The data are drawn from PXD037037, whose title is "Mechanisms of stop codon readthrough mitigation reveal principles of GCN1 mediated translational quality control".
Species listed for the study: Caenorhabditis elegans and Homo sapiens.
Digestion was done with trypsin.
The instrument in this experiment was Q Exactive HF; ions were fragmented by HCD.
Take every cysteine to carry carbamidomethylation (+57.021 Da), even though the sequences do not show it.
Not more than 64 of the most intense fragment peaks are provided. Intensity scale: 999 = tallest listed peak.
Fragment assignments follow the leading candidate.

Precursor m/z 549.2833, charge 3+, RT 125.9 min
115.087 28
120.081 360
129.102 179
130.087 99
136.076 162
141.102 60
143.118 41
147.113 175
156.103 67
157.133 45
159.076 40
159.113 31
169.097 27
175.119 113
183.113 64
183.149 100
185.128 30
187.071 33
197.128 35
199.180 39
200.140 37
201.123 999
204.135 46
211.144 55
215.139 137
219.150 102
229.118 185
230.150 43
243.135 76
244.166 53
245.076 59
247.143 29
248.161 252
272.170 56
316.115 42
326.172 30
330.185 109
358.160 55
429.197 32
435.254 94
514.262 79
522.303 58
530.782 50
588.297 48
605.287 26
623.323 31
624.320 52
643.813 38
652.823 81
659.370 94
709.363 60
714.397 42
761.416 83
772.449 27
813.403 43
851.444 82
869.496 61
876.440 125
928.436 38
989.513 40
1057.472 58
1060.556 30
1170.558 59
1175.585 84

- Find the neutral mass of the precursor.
  It comes to 1644.828 Da, via (m/z − 1.00728) × 3.

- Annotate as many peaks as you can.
  y(1)+: 147.113
y(2)+: 248.161
y(6)+: 761.416
y(7)+: 876.440
y(8)+: 989.513
y(9)+: 1060.556
y(9)++: 530.782
y(10)+: 1175.585
y(10)++: 588.297
y(11)++: 652.823
y(12)++: 709.363
b(2)+: 229.118
b(10)+: 1170.558
y(1)-H2O+: 129.102
y(1)-NH3+: 130.087
y(2)-H2O+: 230.150
y(11)-H2O++: 643.813
a(2)+: 201.123
int AI-CO: 157.133
int DA-CO: 159.076
int AI: 185.128
int DA: 187.071
int IE-CO: 215.139
int IE: 243.135
int ED: 245.076
int EDA: 316.115
int IED: 358.160
int IEDA: 429.197
int IDER: 514.262

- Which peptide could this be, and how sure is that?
  DIIEDAIDERLDTK
Confidence in the match: 0.99

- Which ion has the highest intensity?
  The signal at m/z 201.123 corresponds to a(2)+, namely the first 2 residues (DI), charge 1+, minus CO.